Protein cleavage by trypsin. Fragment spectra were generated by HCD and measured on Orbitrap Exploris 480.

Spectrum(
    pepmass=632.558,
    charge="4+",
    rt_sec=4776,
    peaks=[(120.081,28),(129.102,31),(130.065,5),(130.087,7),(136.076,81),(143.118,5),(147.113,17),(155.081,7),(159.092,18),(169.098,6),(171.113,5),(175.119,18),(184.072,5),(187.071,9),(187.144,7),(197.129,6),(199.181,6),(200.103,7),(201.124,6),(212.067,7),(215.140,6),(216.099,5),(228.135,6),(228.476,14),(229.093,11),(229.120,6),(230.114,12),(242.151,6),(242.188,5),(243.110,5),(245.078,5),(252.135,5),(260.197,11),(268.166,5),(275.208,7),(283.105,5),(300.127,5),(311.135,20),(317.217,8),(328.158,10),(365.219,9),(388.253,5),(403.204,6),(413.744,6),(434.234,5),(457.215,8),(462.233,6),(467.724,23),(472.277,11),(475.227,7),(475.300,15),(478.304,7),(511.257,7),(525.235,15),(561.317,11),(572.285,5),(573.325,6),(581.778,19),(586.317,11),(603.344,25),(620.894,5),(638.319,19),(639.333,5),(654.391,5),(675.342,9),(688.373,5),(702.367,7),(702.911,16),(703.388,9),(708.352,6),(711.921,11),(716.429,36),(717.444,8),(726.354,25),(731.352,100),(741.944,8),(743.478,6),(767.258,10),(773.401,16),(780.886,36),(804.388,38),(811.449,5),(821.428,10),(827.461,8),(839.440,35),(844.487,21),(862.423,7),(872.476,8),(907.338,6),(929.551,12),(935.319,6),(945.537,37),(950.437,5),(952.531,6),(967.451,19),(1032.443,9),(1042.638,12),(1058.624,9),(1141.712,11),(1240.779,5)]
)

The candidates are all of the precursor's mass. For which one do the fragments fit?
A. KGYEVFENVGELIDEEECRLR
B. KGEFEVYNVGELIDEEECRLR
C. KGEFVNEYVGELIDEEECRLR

C - KGEFVNEYVGELIDEEECRLR.

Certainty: 99%
Labelled peaks: y12++ = 731.352, imm. Y = 136.076, b7 = 804.388, y13++ = 780.886, imm. F = 120.081, y7++ = 467.724, b8 = 967.451, y9++ = 581.778, y10++ = 638.319, y1 = 175.119, y8++ = 525.235, y8-NH3 = 1032.443, b6 = 675.342, b8-H2O++ = 475.227, y14++ = 862.423, y6++ = 403.204, b4 = 462.233, b2-NH3 = 169.098